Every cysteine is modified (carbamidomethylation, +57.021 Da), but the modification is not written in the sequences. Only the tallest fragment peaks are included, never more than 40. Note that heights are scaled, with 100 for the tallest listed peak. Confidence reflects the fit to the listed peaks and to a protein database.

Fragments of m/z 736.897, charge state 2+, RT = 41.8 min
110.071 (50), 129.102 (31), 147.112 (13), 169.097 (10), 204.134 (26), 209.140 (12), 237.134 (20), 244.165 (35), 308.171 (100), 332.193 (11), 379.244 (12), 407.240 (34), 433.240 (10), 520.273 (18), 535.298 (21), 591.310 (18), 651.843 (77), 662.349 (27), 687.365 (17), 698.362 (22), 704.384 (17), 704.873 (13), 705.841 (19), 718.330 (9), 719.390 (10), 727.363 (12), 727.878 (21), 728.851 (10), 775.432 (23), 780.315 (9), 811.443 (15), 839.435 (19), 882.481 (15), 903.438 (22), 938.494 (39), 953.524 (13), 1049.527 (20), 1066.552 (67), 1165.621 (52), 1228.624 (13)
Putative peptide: VAHVQYIAASTQGK, almost certain
Formula: C65H105N19O20 | Matched intensity: 78% | Backbone bonds with an ion: 13 of 13 | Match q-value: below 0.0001 | Residues whose order the peaks leave open: none
Annotated peaks: 147.112 -> y_1+, 204.134 -> y_2+, 332.193 -> y_3+, 433.240 -> y_4+, 520.273 -> y_5+, 591.310 -> y_6+, 662.349 -> y_7+, 775.432 -> y_8+, 938.494 -> y_9+, 1066.552 -> y_10+, 1165.621 -> y_11+, 651.843 -> y_12++, 687.365 -> y_13++, 308.171 -> b_3+, 407.240 -> b_4+, 535.298 -> b_5+, 698.362 -> b_6+, 811.443 -> b_7+, 882.481 -> b_8+, 953.524 -> b_9+, 129.102 -> y_1-H2O+, 1049.527 -> y_10-NH3+, 379.244 -> a_4+, 209.140 -> HV-CO internal, 237.134 -> HV internal, 110.071 -> imm(H)

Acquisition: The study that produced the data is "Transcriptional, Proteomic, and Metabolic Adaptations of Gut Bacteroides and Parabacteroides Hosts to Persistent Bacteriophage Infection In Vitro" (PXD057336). Digestion: trypsin. Fragmentation by HCD; spectra measured on Orbitrap Exploris 480.